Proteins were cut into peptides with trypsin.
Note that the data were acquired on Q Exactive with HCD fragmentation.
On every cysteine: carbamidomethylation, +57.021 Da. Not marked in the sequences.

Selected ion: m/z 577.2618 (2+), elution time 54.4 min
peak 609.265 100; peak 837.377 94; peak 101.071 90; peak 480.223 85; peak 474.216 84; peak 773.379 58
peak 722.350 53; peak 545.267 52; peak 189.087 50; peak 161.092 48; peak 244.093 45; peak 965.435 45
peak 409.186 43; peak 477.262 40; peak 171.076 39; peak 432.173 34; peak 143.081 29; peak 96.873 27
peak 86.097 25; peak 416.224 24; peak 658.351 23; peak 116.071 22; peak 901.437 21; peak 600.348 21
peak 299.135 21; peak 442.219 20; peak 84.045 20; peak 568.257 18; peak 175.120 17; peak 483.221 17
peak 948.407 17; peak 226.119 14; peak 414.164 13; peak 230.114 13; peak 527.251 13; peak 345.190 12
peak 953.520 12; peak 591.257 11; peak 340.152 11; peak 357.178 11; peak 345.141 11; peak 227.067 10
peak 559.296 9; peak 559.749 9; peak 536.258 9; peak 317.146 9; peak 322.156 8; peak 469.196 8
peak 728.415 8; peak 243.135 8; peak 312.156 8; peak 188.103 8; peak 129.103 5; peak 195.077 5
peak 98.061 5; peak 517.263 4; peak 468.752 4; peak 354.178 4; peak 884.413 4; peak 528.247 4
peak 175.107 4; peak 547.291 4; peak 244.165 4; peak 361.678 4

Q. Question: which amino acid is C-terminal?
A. Arginine, R.

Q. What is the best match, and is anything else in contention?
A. STQDLEASM(ox)R
Conf.: 99%

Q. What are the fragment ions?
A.
- y5, 609.265
- y7, 837.377
- imm(Q), 101.071
- y4, 480.223
- y8-H2O²⁺, 474.216
- y7-CH4SO, 773.379
- y6, 722.350
- y5-CH4SO, 545.267
- b2, 189.087
- a2, 161.092
- int. QD, 244.093
- y8, 965.435
- y3, 409.186
- b2-H2O, 171.076
- b4, 432.173
- imm(L/I), 86.097
- y4-CH4SO, 416.224
- y6-CH4SO, 658.351
- y8-CH4SO, 901.437
- b3-H2O, 299.135
- imm(E-H2O), 84.045
- precursor-H2O²⁺, 568.257
- y1, 175.120
- y8²⁺, 483.221
- y8-NH3, 948.407
- b4-H2O, 414.164
- int. TQ, 230.114
- b5-H2O, 527.251
- y3-CH4SO, 345.190
- y5-H2O, 591.257
- int. QDL, 357.178
- int. TQD, 345.141
- b3, 317.146
- y2, 322.156
- int. LE, 243.135
- y6²⁺, 361.678

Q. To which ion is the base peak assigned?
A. The annotation at m/z 609.265 is y5, which stands for the last 5 residues (EASMR), charge 1+.

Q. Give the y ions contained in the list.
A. y1, y2, y3, y4, y5, y6, y7 and y8.

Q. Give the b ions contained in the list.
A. b2, b3 and b4.

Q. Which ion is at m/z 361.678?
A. m/z 361.678, ion y6²⁺, the last 6 residues (LEASMR), charge 2+.